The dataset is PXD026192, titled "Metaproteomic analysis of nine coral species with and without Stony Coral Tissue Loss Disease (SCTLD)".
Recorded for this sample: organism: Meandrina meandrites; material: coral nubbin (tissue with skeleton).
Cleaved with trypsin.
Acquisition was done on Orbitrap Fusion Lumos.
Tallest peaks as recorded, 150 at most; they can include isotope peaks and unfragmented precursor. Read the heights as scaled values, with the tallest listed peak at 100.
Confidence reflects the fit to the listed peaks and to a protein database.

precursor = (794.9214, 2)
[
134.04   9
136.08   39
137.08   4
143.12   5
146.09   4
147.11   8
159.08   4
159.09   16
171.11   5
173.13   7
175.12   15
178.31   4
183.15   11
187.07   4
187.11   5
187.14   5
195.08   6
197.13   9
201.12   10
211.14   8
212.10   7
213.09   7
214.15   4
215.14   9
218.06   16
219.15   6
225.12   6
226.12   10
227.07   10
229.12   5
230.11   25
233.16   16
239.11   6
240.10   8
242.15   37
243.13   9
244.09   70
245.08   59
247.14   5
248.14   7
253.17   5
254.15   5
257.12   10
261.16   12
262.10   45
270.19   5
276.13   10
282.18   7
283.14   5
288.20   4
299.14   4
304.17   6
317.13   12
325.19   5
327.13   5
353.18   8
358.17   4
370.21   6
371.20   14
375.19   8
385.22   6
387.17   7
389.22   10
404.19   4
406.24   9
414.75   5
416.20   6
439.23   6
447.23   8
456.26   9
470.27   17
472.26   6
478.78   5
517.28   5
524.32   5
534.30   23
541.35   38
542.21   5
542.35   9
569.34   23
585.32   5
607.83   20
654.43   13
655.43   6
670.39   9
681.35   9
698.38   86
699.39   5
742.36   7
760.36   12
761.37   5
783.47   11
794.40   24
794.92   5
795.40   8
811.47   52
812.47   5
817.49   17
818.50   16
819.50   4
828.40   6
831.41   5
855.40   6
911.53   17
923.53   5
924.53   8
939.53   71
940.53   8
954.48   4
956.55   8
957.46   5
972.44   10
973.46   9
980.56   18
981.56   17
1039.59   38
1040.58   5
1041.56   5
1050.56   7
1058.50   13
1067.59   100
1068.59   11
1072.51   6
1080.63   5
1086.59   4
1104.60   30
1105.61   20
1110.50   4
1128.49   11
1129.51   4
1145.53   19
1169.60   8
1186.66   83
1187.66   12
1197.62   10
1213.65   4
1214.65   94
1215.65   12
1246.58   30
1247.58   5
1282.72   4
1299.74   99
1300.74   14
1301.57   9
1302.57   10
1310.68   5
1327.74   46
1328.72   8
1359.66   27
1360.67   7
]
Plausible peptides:
- LRDALELQQFIQD: 0.99
Molecular formula: C70H113N19O23
Precursor error: +1.6 ppm
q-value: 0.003
Neutral mass: 1587.828 Da
Cleavage: one end was not made by the enzyme
Fragment assignments:
ion	m/z
y(1)	134.04
internal DA-CO	159.08
internal DA	187.07
internal LQ-CO	214.15
internal LE-CO	215.14
internal LE-H2O	225.12
internal FI-CO	233.16
internal LQ	242.15
internal LE	243.13
y(2)-H2O	244.09
y(2)-NH3	245.08
internal QF-CO	248.14
b(2)-NH3	253.17
internal QQ	257.12
internal FI	261.16
y(2)	262.10
b(2)	270.19
internal QF	276.13
internal ELQ-H2O	353.18
internal LQQ	370.21
internal ELQ	371.20
y(3)	375.19
b(3)	385.22
internal QFI	389.22
internal QQF	404.19
b(7)++	406.24
b(4)-NH3	439.23
b(4)	456.26
b(8)++	470.27
internal LQQF	517.28
b(9)++	534.30
a(5)	541.35
a(5) 13C	542.35
b(5)	569.34
b(10)++	607.83
a(6)	670.39
b(6)	698.38
b(6) 13C	699.39
y(6)-H2O	760.36
y(6)-H2O 13C	761.37
a(7)	783.47
parent++	794.92
b(7)	811.47
b(7) 13C	812.47
a(8)	911.53
b(8)	939.53
b(8) 13C	940.53
a(9)	1039.59
b(9)-NH3	1050.56
b(9)	1067.59
b(9) 13C	1068.59
a(10)	1186.66
a(10) 13C	1187.66
b(10)-NH3	1197.62
b(10)	1214.65
b(10) 13C	1215.65
a(11)	1299.74
a(11) 13C	1300.74
b(11)	1327.74